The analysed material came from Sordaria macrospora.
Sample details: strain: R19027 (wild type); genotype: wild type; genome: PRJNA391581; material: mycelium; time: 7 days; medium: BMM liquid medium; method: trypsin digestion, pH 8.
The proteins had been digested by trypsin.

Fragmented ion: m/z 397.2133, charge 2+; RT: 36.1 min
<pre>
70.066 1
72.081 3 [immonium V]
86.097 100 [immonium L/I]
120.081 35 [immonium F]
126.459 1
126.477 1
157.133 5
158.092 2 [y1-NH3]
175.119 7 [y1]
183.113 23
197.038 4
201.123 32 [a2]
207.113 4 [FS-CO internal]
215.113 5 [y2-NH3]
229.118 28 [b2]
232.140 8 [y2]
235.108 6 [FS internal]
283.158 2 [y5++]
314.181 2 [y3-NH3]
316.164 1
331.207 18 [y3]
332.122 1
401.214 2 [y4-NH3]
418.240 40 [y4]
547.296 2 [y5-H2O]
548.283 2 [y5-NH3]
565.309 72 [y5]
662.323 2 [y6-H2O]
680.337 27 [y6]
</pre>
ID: LDFSVGR (99%)
Modifications: none
Formula: C35H56N10O11
Calculated monoisotopic mass: 792.4130 Da
Mass error: -1.2 ppm
Explained intensity: 91%
Backbone bonds with an ion: 6 of 6
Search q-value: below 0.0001
Source protein: 3'(2'),5'-bisphosphate nucleotidase (SMACR_00652, A0A8S8ZY43)
Position in protein: 396-402
Protein's organism: Sordaria macrospora
Residues whose order the peaks leave open: none